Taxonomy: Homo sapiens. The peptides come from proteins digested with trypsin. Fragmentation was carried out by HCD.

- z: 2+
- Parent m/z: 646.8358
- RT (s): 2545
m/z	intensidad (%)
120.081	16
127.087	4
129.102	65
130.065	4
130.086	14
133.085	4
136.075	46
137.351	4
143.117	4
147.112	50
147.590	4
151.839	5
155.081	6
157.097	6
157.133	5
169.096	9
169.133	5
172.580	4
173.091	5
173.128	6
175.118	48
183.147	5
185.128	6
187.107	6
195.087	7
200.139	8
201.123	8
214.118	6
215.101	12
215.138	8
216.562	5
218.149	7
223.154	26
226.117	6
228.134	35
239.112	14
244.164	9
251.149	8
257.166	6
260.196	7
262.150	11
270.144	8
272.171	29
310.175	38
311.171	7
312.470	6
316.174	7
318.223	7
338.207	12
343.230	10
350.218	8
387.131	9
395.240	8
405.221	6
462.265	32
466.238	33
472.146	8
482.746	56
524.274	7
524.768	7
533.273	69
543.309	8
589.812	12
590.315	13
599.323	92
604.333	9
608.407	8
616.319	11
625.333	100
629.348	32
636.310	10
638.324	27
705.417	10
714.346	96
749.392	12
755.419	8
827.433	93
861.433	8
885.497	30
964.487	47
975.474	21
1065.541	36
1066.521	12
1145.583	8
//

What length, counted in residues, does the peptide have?
Its length is 11 residues.

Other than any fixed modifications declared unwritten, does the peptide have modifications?
Yes, carbamylation on the N-terminus.

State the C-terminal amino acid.
R (arginine).

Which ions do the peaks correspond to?
175.118	y1
262.150	y2
462.265	y4
599.323	y5
714.346	y6
827.433	y7
964.487	y8
482.746	y8^2+
1065.541	y9
533.273	y9^2+
589.812	y10^2+
228.134	b2
466.238	b4
311.171	b3-H2O
200.139	a2
638.324	precursor-NH3^2+
173.128	int. SL-CO
201.123	int. SL
215.138	int. LT
223.154	int. HI-CO
239.112	int. TH
251.149	int. HI
590.315	y10^2+ M+1

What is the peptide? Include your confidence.
- [Carbamyl]-ALTHIDHSLSR (confident, 99%)

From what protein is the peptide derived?
Methionine--tRNA ligase, cytoplasmic (MARS1, P56192), residues 120 to 130.

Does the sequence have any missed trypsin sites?
Zero.